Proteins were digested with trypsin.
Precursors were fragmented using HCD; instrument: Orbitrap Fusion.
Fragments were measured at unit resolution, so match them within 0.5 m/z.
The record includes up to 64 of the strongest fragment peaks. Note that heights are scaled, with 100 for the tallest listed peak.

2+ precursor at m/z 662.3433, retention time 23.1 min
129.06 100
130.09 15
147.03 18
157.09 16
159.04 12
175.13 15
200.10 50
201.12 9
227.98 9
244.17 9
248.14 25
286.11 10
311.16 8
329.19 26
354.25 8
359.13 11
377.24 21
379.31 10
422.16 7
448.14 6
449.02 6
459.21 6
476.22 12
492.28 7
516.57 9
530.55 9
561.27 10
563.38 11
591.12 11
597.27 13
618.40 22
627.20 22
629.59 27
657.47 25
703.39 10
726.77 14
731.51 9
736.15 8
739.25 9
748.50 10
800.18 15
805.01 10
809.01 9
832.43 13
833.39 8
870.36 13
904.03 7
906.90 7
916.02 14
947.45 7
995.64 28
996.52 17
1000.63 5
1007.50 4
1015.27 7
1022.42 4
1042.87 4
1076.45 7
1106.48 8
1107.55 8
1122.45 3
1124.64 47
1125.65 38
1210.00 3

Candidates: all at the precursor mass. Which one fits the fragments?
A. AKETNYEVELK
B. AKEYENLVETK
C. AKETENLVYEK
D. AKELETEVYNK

AKEYENLVETK, candidate B. b and y ions with a match: 8 for A, 15 for B, 7 for C and 8 for D.

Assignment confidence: 99%
Annotation: y1 147.03; y2 248.14; y3 377.24; y4 476.22; y6 703.39; y7 832.43; y8 995.64; y9 1124.64; b2 200.10; b3 329.19; b4 492.28; b8 947.45; b9 1076.45; y1-H2O 129.06; y4-NH3 459.21; y9-H2O 1106.48; b3-H2O 311.16; y3-H2O or b6-H2O^2 359.13; y7+i 833.39; y8+i 996.52; y9+i 1125.65